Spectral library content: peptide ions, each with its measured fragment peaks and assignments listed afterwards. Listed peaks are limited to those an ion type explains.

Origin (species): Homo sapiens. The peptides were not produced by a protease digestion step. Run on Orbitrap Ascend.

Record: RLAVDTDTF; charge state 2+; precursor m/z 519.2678
-----
120.081 [39] imm(F)
166.086 [26] y1
249.125 [4] y2-H2O
267.135 [12] y2
341.229 [5] b3
440.298 [9] b4
555.325 [30] b5
656.374 [11] b6
771.400 [100] b7
844.452 [6] a8
854.431 [16] b8-H2O
872.447 [46] b8
-----
Estimated confidence: 0.99

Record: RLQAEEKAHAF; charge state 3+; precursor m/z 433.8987
-----
110.071 [14] imm(H)
120.081 [27] imm(F)
166.086 [14] y1
181.109 [3] int. AH-CO
199.629 [4] b3^2+
209.103 [9] int. AH
237.124 [6] y2
270.192 [8] b2
287.161 [2] y5^2+
313.187 [4] int. LQA
342.678 [2] y6-H2O^2+
374.183 [4] y3
398.251 [12] b3
408.236 [2] int. KAHA
441.293 [6] a4
445.220 [6] y4
454.751 [6] b8-H2O^2+
469.288 [16] b4
570.337 [6] a5
598.331 [18] b5
684.344 [3] y6-H2O
702.360 [6] y6
727.376 [4] b6
831.404 [3] y7
1035.570 [40] a9
1045.555 [10] b9-H2O
1063.564 [100] b9
1134.608 [20] b10
1299.680 [61] parent
-----
Estimated confidence: 0.99

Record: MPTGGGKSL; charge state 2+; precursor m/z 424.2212
-----
132.102 [4] y1
159.077 [1] int. TG
171.113 [5] int. PT-CO
181.097 [5] int. PT-H2O
186.124 [6] int. GK
199.108 [4] int. PT
201.106 [5] a2
201.124 [2] y2-H2O
219.134 [7] y2
229.101 [3] b2
238.119 [2] int. PTG-H2O
243.146 [2] int. GGK
256.130 [1] int. PTG
273.120 [2] int. TGGG
300.167 [5] int. GGGK
310.175 [2] y7^2+
330.149 [5] b3
347.228 [2] y3
349.669 [1] b8-H2O^2+
370.172 [2] int. PTGGG
387.170 [1] b4
404.248 [2] y4
461.272 [5] y5
498.268 [9] int. PTGGGK
518.294 [24] y6
601.331 [5] y7-H2O
619.341 [36] y7
698.384 [11] y8-H2O
716.395 [100] y8
-----
Estimated confidence: 0.99